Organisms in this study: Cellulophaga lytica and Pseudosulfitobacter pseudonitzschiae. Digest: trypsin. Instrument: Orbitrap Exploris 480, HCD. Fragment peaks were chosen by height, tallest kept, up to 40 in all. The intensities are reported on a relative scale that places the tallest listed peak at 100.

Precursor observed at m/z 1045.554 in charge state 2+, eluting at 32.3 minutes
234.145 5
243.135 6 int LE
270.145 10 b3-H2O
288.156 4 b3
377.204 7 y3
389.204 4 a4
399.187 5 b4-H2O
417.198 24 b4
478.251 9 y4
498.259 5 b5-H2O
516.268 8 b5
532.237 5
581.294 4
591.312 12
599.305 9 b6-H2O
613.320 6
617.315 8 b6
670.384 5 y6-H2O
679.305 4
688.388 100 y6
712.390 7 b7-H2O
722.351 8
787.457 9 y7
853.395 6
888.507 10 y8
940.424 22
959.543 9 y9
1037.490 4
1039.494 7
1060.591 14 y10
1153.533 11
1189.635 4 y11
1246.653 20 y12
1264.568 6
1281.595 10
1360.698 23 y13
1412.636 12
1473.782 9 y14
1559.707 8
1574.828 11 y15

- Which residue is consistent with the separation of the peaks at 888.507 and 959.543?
  The residue mass of alanine (A) is 71.037, which matches the gap of 71.036.

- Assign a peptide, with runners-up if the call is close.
  SSLEVTLNGETATVPLTTEK (prob. 0.99)
Apparently also in the isolation window: TTSNQFMQNVSMMGNSVSK (2+), giving y2 234.15, b5 532.24, y6 591.31, b6 679.31, y7 722.35, y8 853.40, y9 940.42, y10 1039.49, y11 1153.53, y12 1281.60, y13 1412.64, y14 1559.71